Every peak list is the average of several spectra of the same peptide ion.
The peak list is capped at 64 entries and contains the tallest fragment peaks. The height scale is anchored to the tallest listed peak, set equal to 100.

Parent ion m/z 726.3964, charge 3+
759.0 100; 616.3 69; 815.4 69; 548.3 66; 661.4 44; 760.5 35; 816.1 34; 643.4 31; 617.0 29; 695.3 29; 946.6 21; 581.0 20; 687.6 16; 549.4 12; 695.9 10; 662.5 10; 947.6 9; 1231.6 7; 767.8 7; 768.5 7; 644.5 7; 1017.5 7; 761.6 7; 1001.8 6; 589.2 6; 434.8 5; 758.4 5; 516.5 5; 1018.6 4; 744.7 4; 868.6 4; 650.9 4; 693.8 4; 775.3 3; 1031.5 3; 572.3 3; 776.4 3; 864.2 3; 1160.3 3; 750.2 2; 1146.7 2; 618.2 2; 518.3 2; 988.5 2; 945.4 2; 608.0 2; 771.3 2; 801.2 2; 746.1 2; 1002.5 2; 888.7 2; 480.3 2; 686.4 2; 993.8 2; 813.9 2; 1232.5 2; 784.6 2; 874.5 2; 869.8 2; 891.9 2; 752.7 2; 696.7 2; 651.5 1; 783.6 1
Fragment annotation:
* 548.3 = y4
* 661.4 = y5
* 760.5 = y6
* 946.6 = y7
* 1146.7 = y9
* 767.8 = y12^2+
* 480.3 = b2
* 643.4 = b3
* 868.6 = b5
* 434.8 = b5^2+
* 1031.5 = b6
* 516.5 = b6^2+
* 581.0 = b7^2+
* 1231.6 = b8
* 616.3 = b8^2+
* 759.0 = b10^2+
* 815.4 = b11^2+
* 864.2 = b12^2+
* 945.4 = b13^2+
* 549.4 = y4 isotope
* 644.5 = b3 isotope
* 662.5 = y5 isotope
* 761.6 = y6 isotope
* 869.8 = b5 isotope
* 947.6 = y7 isotope
* 1232.5 = b8 isotope
Possible sequences:
1. (+229.16)-HLYPQYEAWVLPYIR (99%)
Mods: a TMT 6/10/11-plex tag on the N-terminus
Formula: C104[13C]4H154N23[15N]O24
Explained intensity: 72%
Bonds covered: 11 of 14
Stretches of unproven order: H1-L2, P4-Q5, I14-R15

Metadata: Source organism: Zea mays. Fragment ions were generated by CID. Fragment masses are of low resolution, good to about 0.5 m/z.